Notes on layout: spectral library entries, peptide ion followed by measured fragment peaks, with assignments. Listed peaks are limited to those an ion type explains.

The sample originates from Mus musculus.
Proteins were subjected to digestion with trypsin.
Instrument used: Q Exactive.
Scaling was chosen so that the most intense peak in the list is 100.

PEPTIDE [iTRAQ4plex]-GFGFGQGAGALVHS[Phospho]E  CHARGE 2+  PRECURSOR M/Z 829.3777
101.07	1	immonium Q
110.07	100	immonium H
120.08	6	immonium F
129.07	1	internal GA
145.11	6	whole tag
174.13	5	a1
186.09	2	internal GQ
202.13	8	b1
209.14	3	internal VH-28
217.08	7	y2-98
237.13	13	internal VH
242.15	1	internal GAL
305.06	4	internal HS[Phospho]
315.06	2	y2
321.20	6	a2
349.20	7	b2
354.14	50	y3-98
406.22	16	b3
452.12	21	y3
453.21	8	y4-98
525.29	16	a4
551.19	3	y4
553.29	12	b4
566.29	2	y5-98
610.31	9	b5
694.35	1	y7-98
710.37	3	a6
738.37	16	b6
778.37	1	b7-17
795.39	14	b7
822.41	3	y9-98
838.43	4	a8
849.41	1	b8-17
866.43	10	b8
895.45	1	a9
923.45	21	b9
966.49	5	a10
976.47	1	b10-18
977.46	1	b10-17
994.49	25	b10
1079.58	1	a11
1090.54	1	b11-17
1107.57	8	b11
1206.64	1	b12
Match confidence: 99%

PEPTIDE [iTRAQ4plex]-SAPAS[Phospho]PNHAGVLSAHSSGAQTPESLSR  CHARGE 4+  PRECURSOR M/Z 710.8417
101.07	2	immonium Q
102.06	1	immonium E
110.07	100	immonium H
112.09	2	immonium R-17
145.11	5	whole tag
158.09	2	y1-17
175.12	8	y1
181.11	3	internal HA-28
184.11	1	internal PN-28
199.11	3	internal TP
201.12	2	internal LS
204.15	2	a1
209.10	5	internal HA
212.10	2	internal PN
225.10	4	internal HS
227.10	2	internal PE
228.13	1	internal AGV
232.14	5	b1
245.12	3	y2-17
262.15	3	y2
275.18	1	a2
303.18	9	b2
314.13	3	internal PES
344.68	2	y6^2+
375.24	2	y3
444.73	10	b8-98^2+
462.27	12	y4
471.27	4	b4
480.25	5	b9-98^2+
493.71	3	b8^2+
508.76	10	b10-98^2+
540.29	15	b5-98
557.74	3	b10^2+
558.25	3	b10^2+ M+1
558.29	6	b11-98^2+
591.31	3	y5
607.28	3	b11^2+
614.83	2	b12-98^2+
658.35	2	b13-98^2+
669.82	2	y13-18^2+
670.33	2	y13-18^2+ M+1
671.33	4	y6-17
678.83	1	y13^2+
688.36	25	y6
693.86	1	b14-98^2+
698.33	3	b13-18^2+
751.39	9	b7-98
789.41	8	y7
899.45	2	y8-18
900.44	3	y8-17
917.47	5	y8
988.50	4	y9
1045.53	7	y10
1132.56	10	y11
1201.58	2	y12-18
1219.59	11	y12
1356.64	2	y13
Match confidence: 99%

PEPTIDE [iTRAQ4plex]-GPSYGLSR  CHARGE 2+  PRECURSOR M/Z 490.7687
112.09	25	immonium R-17
136.08	30	immonium Y
145.11	35	whole tag
158.09	21	y1-17
174.13	40	a1
175.12	100	y1
202.13	20	b1
245.12	25	y2-17
262.15	7	y2
358.22	5	a3
368.21	13	b3-18
386.22	7	b3
405.18	4	internal PSYG
432.26	13	y4
481.76	6	precursor-18^2+
521.29	12	a4
549.28	5	b4
595.32	19	y5
606.30	48	b5
664.34	4	y6-18
682.35	29	y6
761.39	13	y7-18
762.38	4	y7-17
779.40	71	y7
806.41	7	b7
Match confidence: 99%